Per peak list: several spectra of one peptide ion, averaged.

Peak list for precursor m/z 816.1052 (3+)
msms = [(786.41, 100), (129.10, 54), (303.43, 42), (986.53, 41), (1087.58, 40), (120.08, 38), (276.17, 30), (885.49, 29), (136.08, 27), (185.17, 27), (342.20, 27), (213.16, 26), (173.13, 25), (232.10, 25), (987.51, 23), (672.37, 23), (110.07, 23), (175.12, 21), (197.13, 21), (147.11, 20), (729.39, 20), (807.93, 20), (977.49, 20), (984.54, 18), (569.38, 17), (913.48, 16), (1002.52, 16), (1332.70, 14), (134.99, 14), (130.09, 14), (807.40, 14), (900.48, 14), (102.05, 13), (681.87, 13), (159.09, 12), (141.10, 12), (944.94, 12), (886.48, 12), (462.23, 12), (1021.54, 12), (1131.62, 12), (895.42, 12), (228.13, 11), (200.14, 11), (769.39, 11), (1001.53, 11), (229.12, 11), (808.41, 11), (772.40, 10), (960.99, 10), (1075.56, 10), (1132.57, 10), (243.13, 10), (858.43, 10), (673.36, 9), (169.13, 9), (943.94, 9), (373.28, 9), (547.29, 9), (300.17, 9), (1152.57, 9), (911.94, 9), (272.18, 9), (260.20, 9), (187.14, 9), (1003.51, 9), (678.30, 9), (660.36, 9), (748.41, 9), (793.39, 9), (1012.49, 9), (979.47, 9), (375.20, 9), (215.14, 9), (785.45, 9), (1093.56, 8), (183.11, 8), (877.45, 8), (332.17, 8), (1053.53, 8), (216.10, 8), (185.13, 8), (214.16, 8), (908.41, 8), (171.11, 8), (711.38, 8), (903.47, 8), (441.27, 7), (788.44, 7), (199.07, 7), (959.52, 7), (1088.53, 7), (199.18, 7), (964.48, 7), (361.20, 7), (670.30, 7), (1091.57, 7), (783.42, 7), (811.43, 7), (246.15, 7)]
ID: VLEVQGMKVFTEVTVGGPLSNNK, very high
Modifications: none
Molecular formula: C108H180N28O34S
Backbone bonds with an ion: 14 of 22
Protein match: Pyruvate kinase II (pykA, P21599)
Protein positions: 138-160
Ion assignments:
- 102.05: immonium E
- 120.08: immonium F
- 129.10: y1-H2O
- 130.09: y1-NH3
- 147.11: y1
- 185.17: a2
- 213.16: b2
- 342.20: b3
- 375.20: y3
- 441.27: b4
- 462.23: y4
- 672.37: y6
- 711.38: y7-H2O
- 729.39: y7
- 769.39: y8-NH3
- 772.40: b14-H2O²⁺
- 786.41: y8
- 885.49: b8
- 886.48: b8 isotope
- 984.54: b9
- 986.53: y10
- 1003.51: y19²⁺
- 1093.56: b21²⁺
- 1131.62: b10

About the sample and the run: Sampled organism(s): Escherichia coli. Note that fragmentation was by HCD.